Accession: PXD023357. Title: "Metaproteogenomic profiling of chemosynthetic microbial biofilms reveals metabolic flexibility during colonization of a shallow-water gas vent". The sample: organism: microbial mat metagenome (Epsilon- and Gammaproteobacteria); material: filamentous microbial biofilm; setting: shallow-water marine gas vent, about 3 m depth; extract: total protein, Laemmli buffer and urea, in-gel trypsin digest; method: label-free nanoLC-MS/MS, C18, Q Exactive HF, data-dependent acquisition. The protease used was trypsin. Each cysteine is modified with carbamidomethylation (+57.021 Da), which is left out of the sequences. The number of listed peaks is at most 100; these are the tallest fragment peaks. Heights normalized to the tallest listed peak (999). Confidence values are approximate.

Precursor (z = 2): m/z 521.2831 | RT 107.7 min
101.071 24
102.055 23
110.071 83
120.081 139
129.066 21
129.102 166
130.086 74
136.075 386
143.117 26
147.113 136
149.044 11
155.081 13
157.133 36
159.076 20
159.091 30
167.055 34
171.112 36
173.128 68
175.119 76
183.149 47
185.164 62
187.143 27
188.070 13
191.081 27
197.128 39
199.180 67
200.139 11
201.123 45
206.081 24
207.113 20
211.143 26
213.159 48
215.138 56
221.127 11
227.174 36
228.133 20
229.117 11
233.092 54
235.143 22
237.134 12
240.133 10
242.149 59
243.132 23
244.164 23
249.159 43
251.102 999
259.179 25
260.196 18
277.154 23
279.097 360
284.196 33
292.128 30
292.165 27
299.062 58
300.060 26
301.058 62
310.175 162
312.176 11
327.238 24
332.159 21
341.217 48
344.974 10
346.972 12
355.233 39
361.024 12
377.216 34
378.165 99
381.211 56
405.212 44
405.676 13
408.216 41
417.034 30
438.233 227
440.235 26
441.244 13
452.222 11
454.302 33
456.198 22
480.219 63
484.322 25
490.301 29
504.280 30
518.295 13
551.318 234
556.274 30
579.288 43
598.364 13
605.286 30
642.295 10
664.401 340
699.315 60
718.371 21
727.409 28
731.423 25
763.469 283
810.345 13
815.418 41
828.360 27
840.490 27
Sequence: DYVLIGAYK
Posterior probability: 99%
Modifications: none
Intensity explained: 65%
Cleavages seen: 7 of 8
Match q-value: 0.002
Neutral mass: 1040.552 Da
Explained peaks: internal-GA-CO at 101.07, internal-GA at 129.07, y1-H2O at 129.10, y1-NH3 at 130.09, imm Y at 136.08, internal-IG-CO at 143.12, y1 at 147.11, internal-IG at 171.11, internal-VL-CO at 185.16, internal-LI-CO at 199.18, internal-VL at 213.16, internal-LI at 227.17, internal-IGA at 242.15, a2 at 251.10, b2 at 279.10, internal-LIG at 284.20, internal-GAY at 292.13, y2-H2O at 292.17, y2 at 310.18, internal-LIGA at 355.23, b3 at 378.17, y3 at 381.21, internal-IGAY at 405.21, y4 at 438.23, y5 at 551.32, y6 at 664.40, y7 at 763.47